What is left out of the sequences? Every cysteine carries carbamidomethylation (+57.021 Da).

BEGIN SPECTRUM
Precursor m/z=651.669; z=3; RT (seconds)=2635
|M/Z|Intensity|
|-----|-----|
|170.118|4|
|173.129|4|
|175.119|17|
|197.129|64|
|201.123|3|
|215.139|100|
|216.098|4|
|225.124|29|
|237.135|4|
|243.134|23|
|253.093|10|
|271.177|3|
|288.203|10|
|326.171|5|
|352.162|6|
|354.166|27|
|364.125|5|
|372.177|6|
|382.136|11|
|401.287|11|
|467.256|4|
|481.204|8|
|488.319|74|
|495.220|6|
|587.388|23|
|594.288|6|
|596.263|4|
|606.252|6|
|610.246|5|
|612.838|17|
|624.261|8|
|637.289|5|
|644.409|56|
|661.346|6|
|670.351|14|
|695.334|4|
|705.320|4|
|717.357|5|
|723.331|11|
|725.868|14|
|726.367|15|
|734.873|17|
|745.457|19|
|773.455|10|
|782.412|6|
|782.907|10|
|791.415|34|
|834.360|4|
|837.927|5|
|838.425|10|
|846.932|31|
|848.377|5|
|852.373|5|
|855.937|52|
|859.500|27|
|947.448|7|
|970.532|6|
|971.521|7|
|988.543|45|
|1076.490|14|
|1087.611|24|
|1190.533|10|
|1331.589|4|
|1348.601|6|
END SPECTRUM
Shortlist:
* EIELEDHVENTGVSLIR, probability 0.99
Modified residues: none
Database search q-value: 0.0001
From protein: Chaperonin GroEL 1 (groEL1, Q05972)
Protein positions: 58-74
Species: Synechocystis sp.
Precursor neutral mass: 1951.985 Da
Order not shown by the fragments: E1-I2
Peak annotations:
  173.129 internal SL-CO
  175.119 y(1)+
  201.123 internal SL
  215.139 a(2)+
  216.098 internal NT
  225.124 b(2)-H2O+
  237.135 internal HV
  243.134 b(2)+
  253.093 internal DH
  271.177 y(2)-NH3+
  288.203 y(2)+
  352.162 internal DHV
  354.166 b(3)-H2O+
  364.125 internal EDH-H2O
  372.177 b(3)+
  382.136 internal EDH
  401.287 y(3)+
  481.204 internal EDHV
  488.319 y(4)+
  495.220 internal LEDH
  587.388 y(5)+
  596.263 b(10)-NH3++
  612.838 y(11)++
  644.409 y(6)+
  661.346 y(12)-H2O++
  670.351 y(12)++
  725.868 y(13)-H2O++
  726.367 y(13)-NH3++
  734.873 y(13)++
  745.457 y(7)+
  782.412 y(14)-H2O++
  782.907 y(14)-NH3++
  791.415 y(14)++
  846.932 y(15)-H2O++
  848.377 b(7)-H2O+
  855.937 y(15)++
  859.500 y(8)+
  947.448 b(8)-H2O+
  970.532 y(9)-H2O+
  971.521 y(9)-NH3+
  988.543 y(9)+
  1076.490 b(9)-H2O+
  1087.611 y(10)+
  1190.533 b(10)-H2O+
  1348.601 b(12)-H2O+

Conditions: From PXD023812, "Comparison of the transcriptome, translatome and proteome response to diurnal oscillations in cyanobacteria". organism=Synechocystis sp. PCC 6803 substr. GT-I. Experimental condition: strain: PCC 6803 substrain GT-I; material: cells; medium: BG-11; setting: turbidostat photobioreactor, artificial day-night light regime, 7% CO2. Peptides were generated by digestion with trypsin. Instrument and fragmentation method: Q Exactive HF, HCD.